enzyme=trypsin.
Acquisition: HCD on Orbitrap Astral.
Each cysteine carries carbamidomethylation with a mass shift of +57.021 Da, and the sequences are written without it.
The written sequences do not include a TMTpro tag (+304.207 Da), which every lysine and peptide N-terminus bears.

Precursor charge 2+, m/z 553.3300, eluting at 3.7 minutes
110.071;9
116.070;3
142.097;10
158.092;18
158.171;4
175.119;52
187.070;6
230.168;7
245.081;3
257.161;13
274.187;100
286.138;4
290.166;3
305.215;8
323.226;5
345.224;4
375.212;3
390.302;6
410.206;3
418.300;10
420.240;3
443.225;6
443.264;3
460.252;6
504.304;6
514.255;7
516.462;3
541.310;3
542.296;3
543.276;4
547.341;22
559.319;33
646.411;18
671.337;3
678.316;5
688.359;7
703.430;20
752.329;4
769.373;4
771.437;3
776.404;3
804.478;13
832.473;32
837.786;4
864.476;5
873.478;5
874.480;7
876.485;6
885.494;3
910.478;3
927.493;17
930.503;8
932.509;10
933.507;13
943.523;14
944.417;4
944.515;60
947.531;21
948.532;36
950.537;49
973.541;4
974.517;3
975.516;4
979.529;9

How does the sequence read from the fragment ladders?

Precursor at m/z 553.3300 and 2+, hence neutral mass 1104.645 Da.

The y series is read from the C-terminus and starts from water plus a proton (19.018):
y1 175.119: +156.101 = R
y2 274.187: +99.068 = V
y? 460.252: +186.065 = a gap that could be W, or A + D, or E + G
y? 559.319: +99.067 = V
y? 688.359: +129.040 = E
What is left from the last y ion to MH+: 417.29 = L/I with the terminal +304.21

Start at 1.007 (a proton) and follow the b series from the N-terminus:
b1 418.300: +417.293 = L/I with the terminal +304.21
b2 547.341: +129.041 = E
b3 646.411: +99.070 = V
b4 703.430: +57.019 = G
b5 832.473: +129.043 = E
From the final b ion to the whole peptide (MH+ minus water): 255.17 = a gap that could be R + V

With a calculated mass of 1104.646 Da, LEVGEVR is the matched peptide. These steps cannot tell L from I.

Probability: 0.99
What each peak is:
274.187,y2
175.119,y1
559.319,y5
832.473,b5
547.341,b2
703.430,b4
158.092,y1-NH3
646.411,b3
257.161,y2-NH3
804.478,a5
418.300,b1
305.215,whole tag
688.359,y6
390.302,a1
460.252,y4
187.070,int GE
443.225,y4-NH3
286.138,int EVG
671.337,y6-NH3
541.310,y5-H2O
542.296,y5-NH3